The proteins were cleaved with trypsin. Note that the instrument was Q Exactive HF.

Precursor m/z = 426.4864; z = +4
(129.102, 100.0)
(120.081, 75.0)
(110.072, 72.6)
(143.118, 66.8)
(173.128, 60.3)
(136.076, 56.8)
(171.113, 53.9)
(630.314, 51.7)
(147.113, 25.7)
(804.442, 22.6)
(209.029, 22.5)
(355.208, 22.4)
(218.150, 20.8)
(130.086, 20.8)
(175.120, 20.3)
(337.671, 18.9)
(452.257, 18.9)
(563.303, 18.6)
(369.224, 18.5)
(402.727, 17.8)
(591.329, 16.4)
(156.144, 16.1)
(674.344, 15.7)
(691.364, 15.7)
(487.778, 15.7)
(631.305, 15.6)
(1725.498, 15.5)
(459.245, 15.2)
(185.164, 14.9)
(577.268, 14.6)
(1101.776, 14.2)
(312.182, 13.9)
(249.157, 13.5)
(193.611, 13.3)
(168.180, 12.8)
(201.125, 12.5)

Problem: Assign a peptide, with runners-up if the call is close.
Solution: SKVDEAVAVLQAHHAK, probability 0.99

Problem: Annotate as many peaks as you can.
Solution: [(110.072, "imm(H)"), (129.102, "y1-H2O"), (130.086, "y1-NH3"), (147.113, "y1"), (201.125, "y2-NH3"), (218.150, "y2"), (337.671, "y6-NH3^2+"), (355.208, "y3"), (402.727, "y7^2+"), (452.257, "y8^2+"), (487.778, "y9^2+"), (563.303, "y5"), (630.314, "b6"), (674.344, "y6-NH3"), (691.364, "y6"), (804.442, "y7")]

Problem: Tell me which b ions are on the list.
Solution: b6.

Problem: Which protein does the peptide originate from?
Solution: Polyadenylate-binding protein 4 (PABPC4, Q13310), residues 614 to 629.